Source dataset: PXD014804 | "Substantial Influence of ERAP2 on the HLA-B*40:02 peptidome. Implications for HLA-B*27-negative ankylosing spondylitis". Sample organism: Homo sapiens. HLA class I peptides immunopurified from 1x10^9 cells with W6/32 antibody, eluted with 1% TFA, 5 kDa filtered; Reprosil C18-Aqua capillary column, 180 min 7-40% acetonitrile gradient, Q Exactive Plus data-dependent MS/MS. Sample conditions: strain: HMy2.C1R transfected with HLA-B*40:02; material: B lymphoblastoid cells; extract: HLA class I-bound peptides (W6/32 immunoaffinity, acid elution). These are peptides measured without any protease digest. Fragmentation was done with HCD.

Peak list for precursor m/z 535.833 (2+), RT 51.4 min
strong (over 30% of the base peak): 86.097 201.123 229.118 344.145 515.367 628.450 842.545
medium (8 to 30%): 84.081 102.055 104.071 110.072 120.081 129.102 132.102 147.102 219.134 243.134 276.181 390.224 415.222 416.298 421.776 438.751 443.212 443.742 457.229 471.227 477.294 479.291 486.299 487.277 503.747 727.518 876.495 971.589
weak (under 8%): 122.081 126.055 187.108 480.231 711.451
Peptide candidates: {"VEDVIVRKL": "firm, 99%"}
Mods: none | Chemical formula: C48H87N13O14
Fragment assignments: 84.081 [imm. K-NH3]; 86.097 [imm. L/I]; 102.055 [imm. E]; 132.102 [y1]; 201.123 [a2]; 229.118 [b2]; 344.145 [b3]; 415.222 [a4]; 416.298 [y3]; 421.776 [y7^2]; 443.212 [b4]; 457.229 [internal-EDVI]; 477.294 [y8-H2O^2]; 486.299 [y8^2]; 515.367 [y4]; 628.450 [y5]; 727.518 [y6]; 842.545 [y7]; 971.589 [y8]